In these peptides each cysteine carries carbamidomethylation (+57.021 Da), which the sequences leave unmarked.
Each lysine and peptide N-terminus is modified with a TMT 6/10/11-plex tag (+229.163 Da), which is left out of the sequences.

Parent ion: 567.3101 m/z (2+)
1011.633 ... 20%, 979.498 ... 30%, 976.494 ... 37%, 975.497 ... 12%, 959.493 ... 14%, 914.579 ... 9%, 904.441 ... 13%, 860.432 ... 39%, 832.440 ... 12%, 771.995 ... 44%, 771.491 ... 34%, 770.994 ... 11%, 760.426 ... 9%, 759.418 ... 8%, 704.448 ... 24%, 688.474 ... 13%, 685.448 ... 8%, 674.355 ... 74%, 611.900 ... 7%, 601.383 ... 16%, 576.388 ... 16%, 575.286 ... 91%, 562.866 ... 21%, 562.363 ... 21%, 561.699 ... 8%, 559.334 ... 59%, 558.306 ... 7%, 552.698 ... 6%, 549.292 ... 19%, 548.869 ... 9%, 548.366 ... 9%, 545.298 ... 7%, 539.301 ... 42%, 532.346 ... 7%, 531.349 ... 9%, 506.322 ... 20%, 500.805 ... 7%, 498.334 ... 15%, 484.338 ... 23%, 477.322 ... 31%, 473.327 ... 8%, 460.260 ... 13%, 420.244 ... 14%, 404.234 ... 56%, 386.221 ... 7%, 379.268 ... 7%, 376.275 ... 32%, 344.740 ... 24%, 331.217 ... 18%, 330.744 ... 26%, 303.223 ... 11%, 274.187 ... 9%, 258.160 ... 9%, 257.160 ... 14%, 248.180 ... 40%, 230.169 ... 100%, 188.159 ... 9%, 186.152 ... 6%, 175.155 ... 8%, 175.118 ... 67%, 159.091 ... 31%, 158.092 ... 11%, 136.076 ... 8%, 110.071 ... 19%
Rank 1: TEDVWVR (99%)
Precursor mass error: -2.0 ppm; Share of listed intensity explained: 40%; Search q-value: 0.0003; Neutral mass: 1132.606 Da; Residues the ladder does not order: none
Fragment matches: 230.169 -> cleaved tag, 575.286 -> b3, 674.355 -> b4, 175.118 -> y1, 559.334 -> y4, 860.432 -> b5, 159.091 -> Imm-W, 331.217 -> b1, 959.493 -> b6, 257.160 -> y2-NH3, 460.260 -> b2, 832.440 -> a5, 158.092 -> y1-NH3, 303.223 -> a1, 274.187 -> y2, 558.306 -> precursor-H2O++
Further peaks fit a co-eluting peptide: TKPPLQVTK [z=3] - 376.275 -> y1, 477.322 -> y2, 576.388 -> y3, 688.474 -> b2, 704.448 -> y4, 914.579 -> y6, 1011.633 -> y7

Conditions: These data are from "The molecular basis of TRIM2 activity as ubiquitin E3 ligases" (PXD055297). The study covers Homo sapiens and Mus musculus. The sample: method: TMT isobaric labelling, high pH reversed-phase fractionation, nanoLC-MS/MS DDA; fraction: fraction 7. Digested with trypsin. Fragmentation used: HCD.